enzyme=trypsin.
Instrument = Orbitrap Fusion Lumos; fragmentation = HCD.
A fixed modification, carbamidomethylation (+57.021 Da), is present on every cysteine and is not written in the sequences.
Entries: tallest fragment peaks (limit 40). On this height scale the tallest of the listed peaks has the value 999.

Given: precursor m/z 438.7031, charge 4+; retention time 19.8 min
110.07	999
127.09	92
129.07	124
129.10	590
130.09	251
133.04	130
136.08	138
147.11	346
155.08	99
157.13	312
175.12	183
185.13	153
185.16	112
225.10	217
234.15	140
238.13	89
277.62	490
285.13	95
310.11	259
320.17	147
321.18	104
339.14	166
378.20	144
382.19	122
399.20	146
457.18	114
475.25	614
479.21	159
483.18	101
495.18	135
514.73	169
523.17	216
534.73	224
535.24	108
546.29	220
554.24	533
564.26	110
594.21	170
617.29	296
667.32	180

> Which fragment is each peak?
  147.11 y_1
  234.15 y_2
  321.18 y_3
  378.20 y_4
  475.25 y_5
  238.13 y_5^2
  546.29 y_6
  399.20 y_9^2
  479.21 y_10^2
  382.19 b_3
  554.24 b_5
  277.62 b_5^2
  667.32 b_6
  129.10 y_1-H2O
  130.09 y_1-NH3
  534.73 y_11-NH3^2
  127.09 PG-CO internal
  155.08 PG internal
  285.13 FH internal
  310.11 HGD internal
  457.18 FHGD internal
  110.07 imm. H
  133.04 imm. C(cam)

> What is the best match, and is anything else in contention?
PFHGDIQCGGHAPGSSK
Posterior probability: 99%
Also possible: -

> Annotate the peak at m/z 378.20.
m/z 378.20 = y_4; the last 4 residues (GSSK), charge 1+.

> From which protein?
Plexin-B2 (PLXNB2, O15031), residues 344 to 360.

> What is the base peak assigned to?
The ion observed at m/z 110.07 is imm. H. It represents the immonium ion of histidine.

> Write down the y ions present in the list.
y1, y2, y3, y4, y5, y6, y9 and y10.